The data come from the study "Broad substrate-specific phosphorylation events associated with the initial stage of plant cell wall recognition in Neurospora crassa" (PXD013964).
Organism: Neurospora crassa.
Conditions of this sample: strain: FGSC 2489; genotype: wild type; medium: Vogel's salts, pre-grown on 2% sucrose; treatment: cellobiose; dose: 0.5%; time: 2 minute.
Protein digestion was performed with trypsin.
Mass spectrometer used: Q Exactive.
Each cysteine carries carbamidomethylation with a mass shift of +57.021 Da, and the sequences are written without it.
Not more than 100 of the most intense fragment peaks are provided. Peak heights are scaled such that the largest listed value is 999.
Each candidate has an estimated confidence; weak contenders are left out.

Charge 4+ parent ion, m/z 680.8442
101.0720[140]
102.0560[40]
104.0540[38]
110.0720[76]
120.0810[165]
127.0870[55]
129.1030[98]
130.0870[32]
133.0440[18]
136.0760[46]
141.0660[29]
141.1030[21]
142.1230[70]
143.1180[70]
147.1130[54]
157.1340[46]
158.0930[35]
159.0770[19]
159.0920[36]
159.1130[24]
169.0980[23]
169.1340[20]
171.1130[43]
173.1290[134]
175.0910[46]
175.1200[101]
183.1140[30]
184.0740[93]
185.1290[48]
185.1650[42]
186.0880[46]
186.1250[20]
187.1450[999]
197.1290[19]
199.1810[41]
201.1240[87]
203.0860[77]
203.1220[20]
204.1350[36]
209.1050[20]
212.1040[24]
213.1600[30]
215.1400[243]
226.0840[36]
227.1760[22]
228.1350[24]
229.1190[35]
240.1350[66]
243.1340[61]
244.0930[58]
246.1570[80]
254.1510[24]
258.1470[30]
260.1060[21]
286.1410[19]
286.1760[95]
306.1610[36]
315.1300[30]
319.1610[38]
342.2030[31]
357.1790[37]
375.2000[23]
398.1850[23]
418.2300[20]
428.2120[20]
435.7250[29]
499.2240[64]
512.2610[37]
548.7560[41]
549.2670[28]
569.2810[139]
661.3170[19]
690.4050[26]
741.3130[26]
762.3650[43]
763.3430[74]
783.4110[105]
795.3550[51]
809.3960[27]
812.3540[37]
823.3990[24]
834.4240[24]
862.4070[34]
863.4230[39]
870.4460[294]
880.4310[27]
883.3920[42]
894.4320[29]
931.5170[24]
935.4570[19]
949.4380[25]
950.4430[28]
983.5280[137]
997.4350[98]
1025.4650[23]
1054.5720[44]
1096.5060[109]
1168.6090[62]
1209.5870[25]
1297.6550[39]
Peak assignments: immonium E (102.0560), immonium M (104.0540), immonium H (110.0720), immonium C(cam) (133.0440), internal LG-CO (143.1180), internal IA-CO (157.1340), y1-NH3 (158.0930), internal LG (171.1130), internal LS-CO (173.1290), internal AM-CO (175.0910), y1 (175.1200), internal LS-H2O (183.1140), internal IA (185.1290), internal VL-CO (185.1650), internal AN (186.0880), a2 (187.1450), b2-H2O (197.1290), internal LS (201.1240), internal AM (203.0860), internal AH (209.1050), internal VL (213.1600), b2 (215.1400), internal EN-H2O (226.0840), internal LE (243.1340), internal EN (244.0930), y2 (246.1570), internal VC (260.1060), b3 (286.1760), internal ENA (315.1300), internal VLE (342.2030), internal LEN (357.1790), y3 (375.2000), internal LENA (428.2120), y8++ (435.7250), y4 (512.2610), b11++ (549.2670), y5 (569.2810), y7 (783.4110), y8 (870.4460), y9 (983.5280), y10 (1054.5720), y11 (1168.6090), y23-NH3++ (1209.5870), y12 (1297.6550)
Rank 1: TIAMVCAAHAANVLENALSTLGHEAR
Estimated confidence: firm, 99%
Mods: only the fixed ones
Theoretical neutral mass: 2719.3534 Da
Bond coverage: 14 of 25
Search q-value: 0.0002
Source protein: Vacuolar protein sorting-associated protein 74 (NCU06091, Q7S481)
Protein's organism: Neurospora crassa